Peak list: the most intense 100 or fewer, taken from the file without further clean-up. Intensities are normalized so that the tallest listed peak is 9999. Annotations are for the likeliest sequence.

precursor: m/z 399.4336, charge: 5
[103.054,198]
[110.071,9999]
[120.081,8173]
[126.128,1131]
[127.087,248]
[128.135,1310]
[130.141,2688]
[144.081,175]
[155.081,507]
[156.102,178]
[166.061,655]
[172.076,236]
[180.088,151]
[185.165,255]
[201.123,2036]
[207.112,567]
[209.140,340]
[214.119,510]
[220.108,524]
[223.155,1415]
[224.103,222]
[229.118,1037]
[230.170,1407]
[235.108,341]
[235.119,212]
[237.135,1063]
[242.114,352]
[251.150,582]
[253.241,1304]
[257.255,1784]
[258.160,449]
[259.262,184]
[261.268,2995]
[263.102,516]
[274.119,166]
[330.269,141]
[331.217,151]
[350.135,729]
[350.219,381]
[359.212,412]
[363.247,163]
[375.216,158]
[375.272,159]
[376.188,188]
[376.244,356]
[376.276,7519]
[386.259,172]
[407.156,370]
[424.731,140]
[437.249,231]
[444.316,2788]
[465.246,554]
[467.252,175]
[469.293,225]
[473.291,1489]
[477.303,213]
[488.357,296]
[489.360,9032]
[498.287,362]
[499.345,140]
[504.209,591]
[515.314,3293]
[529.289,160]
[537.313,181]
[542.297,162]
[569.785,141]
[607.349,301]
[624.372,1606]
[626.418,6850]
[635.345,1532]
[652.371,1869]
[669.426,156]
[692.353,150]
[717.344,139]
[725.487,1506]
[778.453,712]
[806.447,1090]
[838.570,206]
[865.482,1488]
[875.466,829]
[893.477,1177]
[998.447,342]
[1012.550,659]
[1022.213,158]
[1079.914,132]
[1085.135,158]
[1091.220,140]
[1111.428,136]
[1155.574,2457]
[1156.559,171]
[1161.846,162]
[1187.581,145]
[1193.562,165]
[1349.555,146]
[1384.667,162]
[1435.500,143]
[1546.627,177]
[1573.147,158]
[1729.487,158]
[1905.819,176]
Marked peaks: 110.071 H immonium | 120.081 F immonium | 126.128 reporter ion | 127.087 internal-PG-CO | 128.135 reporter ion | 130.141 reporter ion | 155.081 internal-PG | 201.123 internal-DI-CO | 207.112 internal-SF-CO | 209.140 internal-VH-CO | 223.155 internal-HI-CO | 224.103 internal-PGS-H2O | 229.118 internal-DI | 230.170 intact tag | 235.108 internal-SF | 235.119 internal-HP | 237.135 internal-VH | 242.114 internal-PGS | 251.150 internal-HI | 258.160 b(2)++ | 263.102 internal-FD | 331.217 a(1) | 350.135 internal-SFD | 350.219 internal-IVH | 359.212 b(1) | 363.247 y(4)++ | 375.216 b(4)++ | 376.188 internal-FDI | 376.276 y(1) | 407.156 internal-GSFD | 465.246 internal-DIVH | 477.303 y(6)++ | 489.360 y(2) | 498.287 b(2)-NH3 | 504.209 internal-PGSFD | 515.314 b(2) | 624.372 a(3) | 626.418 y(3) | 635.345 b(3)-NH3 | 652.371 b(3) | 725.487 y(4) | 778.453 a(5) | 806.447 b(5) | 838.570 y(5) | 865.482 a(6) | 875.466 b(6)-H2O | 893.477 b(6) | 1155.574 b(8)
Interpretation: [TMT6plex]-ERHPGSFDIVHIK[TMT6plex], confident
Modified residues: a TMT 6/10/11-plex tag on the N-terminus and a TMT 6/10/11-plex tag on K13 | Chemical formula: C85[13C]8H147N23[15N]2O23 | Calculated mass: 1992.1311 Da | Cleavages seen: 12 of 12 | From protein: 40S ribosomal protein S4 (MGAL_10B081526, A0A8B6FLH7) | Protein positions: 216-228 | Observed mass: 1992.132 Da | Order not fixed by the main ion series: none

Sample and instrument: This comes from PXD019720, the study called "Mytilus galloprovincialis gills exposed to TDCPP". The sample analysed here came from Mytilus galloprovincialis. The sample: run type: fraction series; material: gills; mixed conditions: control, solvent control (acetone) and TDCPP 10 µg/L at 7 and 28 days; extract: high pH reversed-phase peptide fraction; fraction: fraction 7. Digested with trypsin. The instrument in this experiment was LTQ Orbitrap Elite.